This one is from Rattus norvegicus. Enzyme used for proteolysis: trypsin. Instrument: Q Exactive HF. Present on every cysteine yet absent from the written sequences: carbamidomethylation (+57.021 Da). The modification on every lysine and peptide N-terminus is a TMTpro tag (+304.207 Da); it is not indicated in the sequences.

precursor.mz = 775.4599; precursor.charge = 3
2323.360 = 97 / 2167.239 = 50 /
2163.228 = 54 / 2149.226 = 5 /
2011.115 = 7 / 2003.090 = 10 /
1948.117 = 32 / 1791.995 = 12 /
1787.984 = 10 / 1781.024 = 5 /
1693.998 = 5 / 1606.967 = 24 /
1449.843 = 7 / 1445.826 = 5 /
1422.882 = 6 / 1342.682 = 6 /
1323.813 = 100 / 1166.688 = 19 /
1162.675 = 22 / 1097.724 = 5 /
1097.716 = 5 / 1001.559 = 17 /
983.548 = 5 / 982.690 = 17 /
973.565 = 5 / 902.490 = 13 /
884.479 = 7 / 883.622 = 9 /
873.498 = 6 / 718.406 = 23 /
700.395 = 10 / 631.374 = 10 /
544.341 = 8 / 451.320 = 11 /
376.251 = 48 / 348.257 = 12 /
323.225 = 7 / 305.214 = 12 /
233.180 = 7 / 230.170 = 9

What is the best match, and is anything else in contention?
APASSPSVPEDVKK
Estimated confidence: high
Also possible: n/a

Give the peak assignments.
  1323.813 y6
  376.251 b1
  1606.967 y9
  718.406 b5
  982.690 y3
  1001.559 b8
  902.490 b7
  348.257 a1
  305.214 whole tag
  451.320 y1
  700.395 b5-H2O
  631.374 b4
  883.622 y2
  544.341 b3
  884.479 b7-H2O
  1422.882 y7
  873.498 internal PEDVK
  1342.682 b11
  1693.998 y10
  983.548 b8-H2O
  1781.024 y11
  1097.716 y4
  973.565 a8

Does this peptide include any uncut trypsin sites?
1; cleavage was missed after K13.